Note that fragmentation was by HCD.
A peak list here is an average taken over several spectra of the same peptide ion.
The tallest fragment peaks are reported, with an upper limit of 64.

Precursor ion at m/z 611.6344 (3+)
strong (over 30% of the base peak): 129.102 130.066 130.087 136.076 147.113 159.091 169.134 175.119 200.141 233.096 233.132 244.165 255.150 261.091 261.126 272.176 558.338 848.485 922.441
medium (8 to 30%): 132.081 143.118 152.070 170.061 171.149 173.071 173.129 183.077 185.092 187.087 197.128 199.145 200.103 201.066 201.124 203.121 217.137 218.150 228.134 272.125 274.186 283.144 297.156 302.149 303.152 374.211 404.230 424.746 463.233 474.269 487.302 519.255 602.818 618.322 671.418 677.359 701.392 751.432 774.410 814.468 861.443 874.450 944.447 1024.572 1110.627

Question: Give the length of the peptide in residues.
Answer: It contains 17 residues.

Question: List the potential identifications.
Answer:
- M[+15.9949]IIGGFSAY[+15.9949]SGVVDWAK	firm, 99%

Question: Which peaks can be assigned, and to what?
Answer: y1 at 147.113, y2 at 218.150, y3 at 404.230, y4 at 519.255, y5 at 618.322, y7 at 774.410, y8 at 861.443, b2 at 261.126, b3 at 374.211, y1-H2O at 129.102, y1-NH3 at 130.087, y2-H2O at 200.141, y2-NH3 at 201.124, b2-CH4SO at 197.128, a2 at 233.132, internal IGG at 228.134, Y immonium at 136.076, W immonium at 159.091

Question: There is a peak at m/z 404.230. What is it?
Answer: That peak, m/z 404.230, is y3: the last 3 residues (WAK), charge 1+.

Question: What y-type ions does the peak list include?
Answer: y1, y2, y3, y4, y5, y7 and y8.